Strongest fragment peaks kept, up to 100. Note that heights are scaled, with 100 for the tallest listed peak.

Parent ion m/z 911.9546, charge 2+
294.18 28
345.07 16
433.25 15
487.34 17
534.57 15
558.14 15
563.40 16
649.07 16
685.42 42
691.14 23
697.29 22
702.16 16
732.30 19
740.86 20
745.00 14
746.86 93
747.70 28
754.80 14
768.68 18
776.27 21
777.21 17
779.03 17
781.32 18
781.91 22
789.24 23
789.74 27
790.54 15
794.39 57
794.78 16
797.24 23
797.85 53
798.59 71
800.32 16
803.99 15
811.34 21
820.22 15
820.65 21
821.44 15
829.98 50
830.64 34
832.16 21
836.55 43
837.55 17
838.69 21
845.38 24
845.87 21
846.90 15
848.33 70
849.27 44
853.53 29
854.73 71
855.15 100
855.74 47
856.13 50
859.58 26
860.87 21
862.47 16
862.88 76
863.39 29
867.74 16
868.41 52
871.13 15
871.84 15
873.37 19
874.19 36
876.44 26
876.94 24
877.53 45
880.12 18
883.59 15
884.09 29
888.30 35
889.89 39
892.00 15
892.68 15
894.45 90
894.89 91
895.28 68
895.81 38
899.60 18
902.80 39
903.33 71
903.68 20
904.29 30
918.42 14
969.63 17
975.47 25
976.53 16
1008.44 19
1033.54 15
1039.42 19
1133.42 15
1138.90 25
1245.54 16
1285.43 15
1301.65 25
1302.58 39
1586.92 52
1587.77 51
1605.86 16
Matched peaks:
b3 294.18
b6 685.42
b7 848.33
b7 isotope 849.27
y15++ 862.88
prec-H2O++ 903.33
y8 918.42
y9 975.47
y9 isotope 976.53
b9 1033.54
y11 1301.65
y14 1586.92
y14 isotope 1587.77
b14 1605.86
Proposed sequence: VHGLDYYGKVETNEAK
Confidence: 0.99
Modified residues: none; Monoisotopic mass: 1821.8897 Da; Precursor mass error: +2.7 ppm; Bond coverage: 9 of 15; Residues the ladder does not order: L4-D5, V10-E14, A15-K16

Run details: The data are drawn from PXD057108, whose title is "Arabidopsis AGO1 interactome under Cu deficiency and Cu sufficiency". Sample species: Arabidopsis thaliana. Sample details: strain: Col-0; material: seedlings; time: 12 days growth; extract: Strep-Tactin affinity purification of TST-AGO1 complexes. The enzyme used for digestion was trypsin. Tandem mass spectra were obtained on Orbitrap Fusion by means of CID fragmentation. Expect fragment mass errors of up to 0.5 m/z.